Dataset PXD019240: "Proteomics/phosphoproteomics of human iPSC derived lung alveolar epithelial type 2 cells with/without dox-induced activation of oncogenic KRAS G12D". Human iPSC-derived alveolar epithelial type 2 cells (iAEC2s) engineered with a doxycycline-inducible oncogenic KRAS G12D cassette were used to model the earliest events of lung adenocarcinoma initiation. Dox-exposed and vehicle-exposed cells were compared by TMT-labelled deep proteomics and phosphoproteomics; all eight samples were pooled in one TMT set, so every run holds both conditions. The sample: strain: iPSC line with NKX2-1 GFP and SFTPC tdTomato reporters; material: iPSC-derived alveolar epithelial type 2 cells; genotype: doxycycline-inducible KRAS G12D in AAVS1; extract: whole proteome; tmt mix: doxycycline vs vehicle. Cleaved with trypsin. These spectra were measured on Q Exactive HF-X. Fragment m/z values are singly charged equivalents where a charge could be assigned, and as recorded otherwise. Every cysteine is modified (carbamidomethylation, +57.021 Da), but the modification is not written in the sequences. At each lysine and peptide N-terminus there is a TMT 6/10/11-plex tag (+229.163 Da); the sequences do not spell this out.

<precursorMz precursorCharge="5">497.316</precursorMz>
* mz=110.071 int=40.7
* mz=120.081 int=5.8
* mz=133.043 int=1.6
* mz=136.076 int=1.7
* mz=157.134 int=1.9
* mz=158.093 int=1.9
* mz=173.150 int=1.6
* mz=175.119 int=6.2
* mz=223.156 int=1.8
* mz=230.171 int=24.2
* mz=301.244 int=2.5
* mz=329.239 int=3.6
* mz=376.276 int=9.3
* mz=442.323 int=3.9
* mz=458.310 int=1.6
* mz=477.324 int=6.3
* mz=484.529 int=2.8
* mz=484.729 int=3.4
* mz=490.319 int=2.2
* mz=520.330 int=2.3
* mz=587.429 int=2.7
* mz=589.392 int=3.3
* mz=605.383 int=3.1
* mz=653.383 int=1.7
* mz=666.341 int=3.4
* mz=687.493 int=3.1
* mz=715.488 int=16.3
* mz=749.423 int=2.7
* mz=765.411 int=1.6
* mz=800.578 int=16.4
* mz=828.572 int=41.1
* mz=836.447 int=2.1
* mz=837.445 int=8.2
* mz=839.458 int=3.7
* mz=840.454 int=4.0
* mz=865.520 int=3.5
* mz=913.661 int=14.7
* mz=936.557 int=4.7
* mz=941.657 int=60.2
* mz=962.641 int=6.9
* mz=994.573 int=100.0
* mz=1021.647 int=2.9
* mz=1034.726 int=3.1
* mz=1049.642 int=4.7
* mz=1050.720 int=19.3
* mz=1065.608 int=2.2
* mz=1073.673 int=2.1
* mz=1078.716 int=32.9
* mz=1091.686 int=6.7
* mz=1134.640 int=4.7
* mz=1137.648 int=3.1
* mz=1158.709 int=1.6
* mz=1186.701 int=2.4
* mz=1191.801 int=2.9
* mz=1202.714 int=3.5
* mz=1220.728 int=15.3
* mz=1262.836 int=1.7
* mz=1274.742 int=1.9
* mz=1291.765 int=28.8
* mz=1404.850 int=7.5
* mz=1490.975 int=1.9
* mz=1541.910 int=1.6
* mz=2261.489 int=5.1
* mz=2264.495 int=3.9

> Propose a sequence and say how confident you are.
KQLLHLAEEKQTK, very high, 99%

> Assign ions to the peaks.
376.276 → y1
477.324 → y2
605.383 → y3
962.641 → y4
1091.686 → y5
1220.728 → y6
1291.765 → y7
1404.850 → y8
1541.910 → y9
587.429 → b1
715.488 → b2
828.572 → b3
941.657 → b4
1078.716 → b5
1191.801 → b6
1262.836 → b7
1073.673 → y5-H2O
1202.714 → y6-H2O
1274.742 → y7-NH3
687.493 → a2
800.578 → a3
913.661 → a4
1050.720 → a5
110.071 → immonium H
230.171 → tag ion

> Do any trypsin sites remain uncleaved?
Total missed: 2 (after K1 and K10).

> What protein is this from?
Vigilin (HDLBP, Q00341), residues 714 to 726.